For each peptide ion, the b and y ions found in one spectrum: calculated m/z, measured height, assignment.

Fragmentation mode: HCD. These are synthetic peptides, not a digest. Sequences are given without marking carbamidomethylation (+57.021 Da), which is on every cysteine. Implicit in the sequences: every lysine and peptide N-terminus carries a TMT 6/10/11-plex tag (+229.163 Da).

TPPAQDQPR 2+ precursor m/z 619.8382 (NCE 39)
175.119 23 y1+
272.172 19 y2+
331.218 86 b1+
400.230 76 y3+
406.206 12 y7++
454.733 56 y8++
596.361 8 b4+
643.316 5 y5+
811.406 21 y7+
839.446 27 b6+
908.458 100 y8+
967.505 13 b7+

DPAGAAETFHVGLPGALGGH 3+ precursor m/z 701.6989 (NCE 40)
156.077 100 y1+
213.098 26 y2+
270.120 37 y3+
345.197 40 b1+
383.204 15 y4+
454.241 8 y5+
511.262 4 y6+
513.287 6 b3+
570.308 15 b4+
608.315 33 y7+
613.804 11 b10++
641.346 33 b5+
691.849 6 b12++
712.383 20 b6+
721.399 5 y8+
778.421 6 y9+
841.425 16 b7+
942.473 17 b8+
1089.541 20 b9+

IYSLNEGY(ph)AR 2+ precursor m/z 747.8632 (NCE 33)
175.119 51 y1+
246.156 7 y2+
343.254 100 b1+
489.186 3 y3+
506.318 35 b2+
546.207 48 y4+
593.350 24 b3+
675.250 7 y5+
706.434 22 b4+
789.293 22 y6+
820.477 18 b5+
902.377 11 y7+
949.519 20 b6+
989.409 23 y8+
1006.541 13 b7+
1152.472 44 y9+
1249.570 8 b8+
1320.607 14 b9+

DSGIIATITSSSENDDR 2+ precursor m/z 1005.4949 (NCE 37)
175.119 82 y1+
290.146 92 y2+
345.197 49 b1+
405.173 6 y3+
432.229 26 b2+
489.251 100 b3+
519.216 17 y4+
602.335 94 b4+
648.258 4 y5+
715.419 49 b5+
735.290 6 y6+
786.456 38 b6+
822.322 6 y7+
887.504 21 b7+
909.354 8 y8+
1000.588 4 b8+
1010.402 11 y9+
1101.635 2 b9+
1123.486 6 y10+
1224.534 8 y11+
1275.699 1 b11+
1295.571 13 y12+
1408.655 8 y13+
1521.739 1 y14+
1578.761 3 y15+
1665.793 8 y16+
1835.871 1 b16+

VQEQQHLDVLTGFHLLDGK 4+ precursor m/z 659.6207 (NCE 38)
329.239 11 b1+
376.276 12 y1+
433.297 88 y2+
456.279 13 y6++
457.297 13 b2+
490.262 39 b6++
529.813 2 y7++
546.804 22 b7++
548.324 80 y3+
558.324 5 y8++
586.340 19 b3+
598.675 3 y14+++
604.317 94 b8++
608.848 5 y9++
621.330 14 b14+++
653.851 79 b9++
659.025 3 b15+++
661.408 100 y4+
665.390 7 y10++
710.393 33 b10++
714.398 22 b4+
714.924 5 y11++
735.062 4 b17+++
760.917 6 b11++
772.438 14 y12++
774.492 44 y5+
789.428 39 b12++
828.980 8 y13++
842.457 46 b5+
862.962 17 b13++
897.509 4 y14++
911.551 8 y6+
931.492 2 b14++
979.516 5 b6+
1115.641 3 y8+

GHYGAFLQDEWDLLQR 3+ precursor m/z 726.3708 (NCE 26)
175.119 12 y1+
303.178 11 y2+
322.671 14 b4++
358.190 55 b5++
416.262 13 y3+
424.251 13 b2+
431.724 100 b6++
488.266 38 b7++
529.346 16 y4+
552.295 36 b8++
587.314 5 b3+
601.794 9 y9++
609.809 37 b9++
644.373 30 y5+
658.336 4 y10++
674.330 42 b10++
715.372 25 b5+
767.370 8 b11++
824.883 21 b12++
830.452 33 y6+
862.441 28 b6+
881.425 7 b13++
959.495 23 y7+
975.525 20 b7+
1074.521 51 y8+
1103.583 3 b8+
1202.580 36 y9+
1315.664 13 y10+
1347.653 3 b10+

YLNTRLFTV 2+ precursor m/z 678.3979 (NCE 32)
118.086 6 y1+
219.134 71 y2+
366.202 11 y3+
393.234 92 b1+
439.258 99 b5++
495.800 26 b6++
506.318 47 b2+
569.335 60 b7++
619.858 66 b8++
620.361 100 b3+
635.388 8 y5+
721.408 20 b4+
736.435 15 y6+
850.478 29 y7+
877.509 6 b5+
963.562 62 y8+
1137.662 5 b7+

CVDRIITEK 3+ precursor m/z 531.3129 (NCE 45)
253.163 5 y2++
376.276 88 y1+
380.702 52 b4++
390.201 73 b1+
437.244 6 b5++
489.269 58 b2+
493.786 4 b6++
494.821 28 y6++
505.318 48 y2+
544.310 5 b7++
552.335 4 y7++
601.869 4 y8++
604.296 96 b3+
606.366 100 y3+
608.831 9 b8++
719.450 51 y4+
760.397 4 b4+
832.534 24 y5+
986.565 5 b6+
1216.656 4 b8+

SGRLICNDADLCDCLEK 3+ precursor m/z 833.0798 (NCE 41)
265.666 13 b3++
317.202 3 b1+
374.224 3 b2+
376.276 53 y1+
378.750 3 b5++
458.765 2 b6++
505.318 50 y2+
515.787 7 b7++
530.325 5 b3+
573.300 73 b8++
608.819 8 b9++
618.402 25 y3+
643.409 2 b4+
666.332 100 b10++
722.874 6 b11++
756.493 5 b5+
778.433 31 y4+
802.890 4 b12++
860.403 19 b13++
893.460 23 y5+
940.419 2 b14++
1030.567 3 b7+
1053.491 18 y6+
1145.594 22 b8+
1166.575 8 y7+
1216.631 2 b9+
1281.602 4 y8+
1331.657 27 b10+
1352.639 5 y9+
1444.742 3 b11+
1719.799 4 b13+